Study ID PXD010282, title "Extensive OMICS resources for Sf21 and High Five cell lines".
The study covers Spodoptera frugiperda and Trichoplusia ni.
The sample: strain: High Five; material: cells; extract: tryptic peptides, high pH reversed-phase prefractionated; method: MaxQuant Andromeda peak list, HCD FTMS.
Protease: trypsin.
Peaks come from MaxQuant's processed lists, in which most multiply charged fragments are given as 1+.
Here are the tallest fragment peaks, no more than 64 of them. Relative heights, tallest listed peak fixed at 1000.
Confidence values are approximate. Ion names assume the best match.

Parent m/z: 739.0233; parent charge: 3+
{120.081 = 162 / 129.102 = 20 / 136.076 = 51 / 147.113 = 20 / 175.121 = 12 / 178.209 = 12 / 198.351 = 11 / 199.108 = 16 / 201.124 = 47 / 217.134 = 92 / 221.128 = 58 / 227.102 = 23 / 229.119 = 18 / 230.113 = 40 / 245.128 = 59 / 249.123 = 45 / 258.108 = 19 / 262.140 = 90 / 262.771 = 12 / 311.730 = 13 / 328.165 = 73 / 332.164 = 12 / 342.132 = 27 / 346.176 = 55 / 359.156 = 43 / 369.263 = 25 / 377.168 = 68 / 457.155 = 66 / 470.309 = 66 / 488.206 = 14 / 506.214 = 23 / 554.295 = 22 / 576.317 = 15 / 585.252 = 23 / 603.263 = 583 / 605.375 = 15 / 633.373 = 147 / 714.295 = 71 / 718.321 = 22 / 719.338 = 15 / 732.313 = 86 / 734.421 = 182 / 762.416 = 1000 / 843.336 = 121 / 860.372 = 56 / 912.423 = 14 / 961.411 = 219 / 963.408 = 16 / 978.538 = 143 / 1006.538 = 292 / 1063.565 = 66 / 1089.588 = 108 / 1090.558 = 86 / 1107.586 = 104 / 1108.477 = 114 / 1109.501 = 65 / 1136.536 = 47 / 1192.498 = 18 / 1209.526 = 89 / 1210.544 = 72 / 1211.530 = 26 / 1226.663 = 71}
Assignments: 147.113 is y1, 262.140 is y2, 377.168 is y3, 506.214 is y4, 603.263 is y5, 732.313 is y6, 860.372 is y7, 961.411 is y8, 1108.477 is y9, 1209.526 is y10, 369.263 is b3, 470.309 is b4, 633.373 is b5, 762.416 is b6, 1006.538 is b8, 1107.586 is b9, 554.295 is b9(2+), 129.102 is y1-H2O, 359.156 is y3-H2O, 488.206 is y4-H2O, 585.252 is y5-H2O, 714.295 is y6-H2O, 843.336 is y7-NH3, 1192.498 is y10-NH3, 718.321 is y12-H2O(2+), 1089.588 is b9-H2O, 1090.558 is b9-NH3, 605.375 is a5, 734.421 is a6, 978.538 is a8, 199.108 is internal EP-CO, 201.124 is internal VT, 217.134 is internal PF-CO, 221.128 is internal FT-CO, 227.102 is internal EP, 230.113 is internal TQ, 245.128 is internal PF, 249.123 is internal FT, 258.108 is internal QE, 328.165 is internal PFT-H2O, 342.132 is internal PED, 346.176 is internal PFT, 457.155 is internal PEDD, 120.081 is immonium F, 136.076 is immonium Y
Candidate: RLVTYEPFTFTQEPEDDK
Assignment confidence: 0.99
Also possible: none
Modified residues: none
Elemental formula: C100H147N23O34
Mass error: -0.0 ppm
Intensity explained: 90%
From protein: Negative elongation factor E (LOC113493505, A0A7E5VGE9)
Taxon: Trichoplusia ni